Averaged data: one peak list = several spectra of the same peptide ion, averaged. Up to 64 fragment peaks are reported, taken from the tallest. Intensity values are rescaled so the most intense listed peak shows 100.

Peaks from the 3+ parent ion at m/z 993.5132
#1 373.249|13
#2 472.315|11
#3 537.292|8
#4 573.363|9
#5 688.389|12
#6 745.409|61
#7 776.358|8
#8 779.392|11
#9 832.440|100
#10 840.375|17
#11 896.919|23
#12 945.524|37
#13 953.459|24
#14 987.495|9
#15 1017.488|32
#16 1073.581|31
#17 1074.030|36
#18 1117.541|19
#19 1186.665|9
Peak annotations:
| m/z | ion |
|---|---|
| 373.249 | y3 +VVR |
| 472.315 | y4 +V |
| 573.363 | y5 +T |
| 688.389 | y6 +D |
| 745.409 | y7 +G |
| 832.440 | y8 +S |
| 945.524 | y9 +I |
| 1073.581 | y10 +Q |
| 537.292 | y10^2 |
| 1186.665 | y11 +L |
| 779.392 | b7 |
| 840.375 | b16^2 |
| 896.919 | b17^2 +L |
| 953.459 | b18^2 +L |
| 1017.488 | b19^2 +Q |
| 1074.030 | b20^2 +I |
| 1117.541 | b21^2 +S |
| 987.495 | precursor-H2O^3 |
Top candidate: VLSNDHIPAC[Carbamidomethyl]AISGDELLQISGDTVVVR
How sure: highly likely
Modifications: carbamidomethylation on C10; Chemical formula: C127H212N36O44S; Theoretical neutral mass: 2977.5179 Da; Cleavages seen: 11 of 27

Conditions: Sample origin: Zea mays. MS2 fragmentation method: CID.